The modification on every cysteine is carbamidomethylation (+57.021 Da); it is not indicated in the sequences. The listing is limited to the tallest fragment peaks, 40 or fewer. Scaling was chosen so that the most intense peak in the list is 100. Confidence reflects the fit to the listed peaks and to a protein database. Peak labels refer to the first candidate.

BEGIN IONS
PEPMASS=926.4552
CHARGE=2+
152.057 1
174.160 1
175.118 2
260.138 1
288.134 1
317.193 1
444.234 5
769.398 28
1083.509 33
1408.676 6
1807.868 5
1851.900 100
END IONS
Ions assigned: [(175.12, "y1+"), (317.19, "y3+"), (1083.51, "y9+"), (1408.68, "y12+"), (288.13, "b2+"), (444.23, "b3+"), (769.40, "b6+"), (260.14, "a2+"), (1851.90, "precursor+")]
Best hit: TWRPLDPEFYTEAAR
Certainty: strong
PTMs: none; Chemical formula: C85H122N22O25; Intensity explained: 96%; Bond coverage: 5 of 14; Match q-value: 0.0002; Protein match: Serine/threonine-protein phosphatase Pgam5, mitochondrial (pgam-5, Q09422); Measured neutral mass: 1850.896 Da; Order not shown by the fragments: T1-W2, P4-D6, P7-E12

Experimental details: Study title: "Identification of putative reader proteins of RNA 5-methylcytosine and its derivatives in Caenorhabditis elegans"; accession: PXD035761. The sample was sourced from Caenorhabditis elegans. Whole-worm lysate pulldown with biotinylated modified RNA baits; TCEP reduction, iodoacetamide alkylation, Lys-C/trypsin digestion, C18 desalting; nano RP-LC (50 cm EASY-Spray C18, 4 h gradient) on Q Exactive, DDA top-15 HCD; MaxQuant, iBAQ. For digestion, trypsin was used. Mass spectrometer: Q Exactive. Fragment peaks have been charge-reduced to 1+ wherever their charge could be determined.